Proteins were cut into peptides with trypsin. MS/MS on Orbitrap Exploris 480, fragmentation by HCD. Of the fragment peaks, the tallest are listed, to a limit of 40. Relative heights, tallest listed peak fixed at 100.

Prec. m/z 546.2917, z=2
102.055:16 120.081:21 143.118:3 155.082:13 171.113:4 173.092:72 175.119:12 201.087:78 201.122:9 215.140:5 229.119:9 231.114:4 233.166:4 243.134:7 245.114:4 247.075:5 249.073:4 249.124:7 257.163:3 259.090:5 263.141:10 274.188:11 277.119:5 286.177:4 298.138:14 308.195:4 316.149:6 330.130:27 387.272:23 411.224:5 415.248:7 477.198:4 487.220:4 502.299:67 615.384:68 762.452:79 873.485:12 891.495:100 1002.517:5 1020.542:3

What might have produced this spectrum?
1. AEEFIDIVR	99%

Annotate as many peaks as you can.
102.055 (imm. E), 120.081 (imm. F), 173.092 (a2), 175.119 (y1), 201.087 (b2), 201.122 (internal ID-CO), 229.119 (internal ID), 249.124 (internal EF-CO), 257.163 (y2-NH3), 274.188 (y2), 277.119 (internal EF), 308.195 (y5++), 330.130 (b3), 387.272 (y3), 477.198 (b4), 502.299 (y4), 615.384 (y5), 762.452 (y6), 873.485 (y7-H2O), 891.495 (y7), 1020.542 (y8)

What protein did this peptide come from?
Uncharacterized conserved protein, DUF39 family (SAMN02745218_02224, A0A1M5BJZ7, Desulfofundulus australicus), residues 23 to 31 (shared; other genes: 1).

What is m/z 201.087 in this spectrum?
The peak at m/z 201.087 is the ion b2, which here means the first 2 residues (AE), charge 1+.